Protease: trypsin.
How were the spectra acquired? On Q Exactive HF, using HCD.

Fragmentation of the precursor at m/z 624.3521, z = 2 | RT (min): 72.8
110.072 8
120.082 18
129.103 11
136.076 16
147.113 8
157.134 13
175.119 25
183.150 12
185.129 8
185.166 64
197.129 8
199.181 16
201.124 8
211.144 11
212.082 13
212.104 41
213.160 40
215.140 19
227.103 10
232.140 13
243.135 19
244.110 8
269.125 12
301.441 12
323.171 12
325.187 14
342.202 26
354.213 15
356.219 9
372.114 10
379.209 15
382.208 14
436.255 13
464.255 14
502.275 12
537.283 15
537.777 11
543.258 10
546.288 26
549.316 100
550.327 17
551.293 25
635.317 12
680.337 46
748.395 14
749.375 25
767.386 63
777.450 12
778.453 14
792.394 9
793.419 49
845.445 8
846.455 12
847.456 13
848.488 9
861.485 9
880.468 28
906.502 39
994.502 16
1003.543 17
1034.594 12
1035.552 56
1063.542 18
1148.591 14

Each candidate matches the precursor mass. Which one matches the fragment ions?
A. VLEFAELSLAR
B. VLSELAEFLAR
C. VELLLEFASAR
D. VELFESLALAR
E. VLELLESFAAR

E, that is, VLELLESFAAR. Ion types: b and y; matched: 5 for A, 3 for B, 6 for C, 3 for D and 9 for E.

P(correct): 99%
Explained peaks: y1 +R = 175.119, y4 +FAA = 464.255, y5 +S = 551.293, y6 +E = 680.337, y7 +L = 793.419, y8 +L = 906.502, y9 +E = 1035.552, b2 +VL = 213.160, b3 +E = 342.202, a2 = 185.166, int. LEL = 356.219, immonium F = 120.082